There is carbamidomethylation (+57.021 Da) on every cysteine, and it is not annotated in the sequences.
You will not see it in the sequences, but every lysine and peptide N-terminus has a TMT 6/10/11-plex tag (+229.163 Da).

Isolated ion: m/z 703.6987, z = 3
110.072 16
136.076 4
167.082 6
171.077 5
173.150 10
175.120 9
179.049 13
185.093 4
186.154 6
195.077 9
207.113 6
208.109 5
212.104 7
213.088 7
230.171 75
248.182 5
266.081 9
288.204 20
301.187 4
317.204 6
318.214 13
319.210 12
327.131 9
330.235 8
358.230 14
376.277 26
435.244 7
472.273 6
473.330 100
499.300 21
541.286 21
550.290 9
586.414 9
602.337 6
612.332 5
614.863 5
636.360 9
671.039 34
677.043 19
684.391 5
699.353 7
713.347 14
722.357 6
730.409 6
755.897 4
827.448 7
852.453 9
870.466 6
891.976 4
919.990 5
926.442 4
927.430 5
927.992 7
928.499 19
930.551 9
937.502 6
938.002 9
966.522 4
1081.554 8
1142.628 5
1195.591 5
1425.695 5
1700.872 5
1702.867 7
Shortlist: {"QNS[Phospho]ATRPDNTEIPK": "likely, 80%", "QNSAT[Phospho]RPDNTEIPK": "unlikely, 15%"}
Organism: Mus musculus | Neutral mass: 2108.074 Da
Matched peaks for the first candidate: {"whole tag": 230.171, "int PDN": 327.131, "a1": 330.235, "b1": 358.230, "y1": 376.277, "b6-H3PO4 2+": 435.244, "b2": 472.273, "y2": 473.330, "y3": 586.414, "b4-H3PO4": 612.332, "p-H3PO4 3+": 671.039, "b11-H3PO4 2+": 713.347, "y13-H3PO4 2+": 827.448, "y6": 930.551, "b8-H3PO4": 1081.554, "y8": 1142.628, "b11-H3PO4": 1425.695}

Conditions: Species sampled: Mus musculus. Recorded for this sample: strain: C57BL/6J; material: pancreatic islets.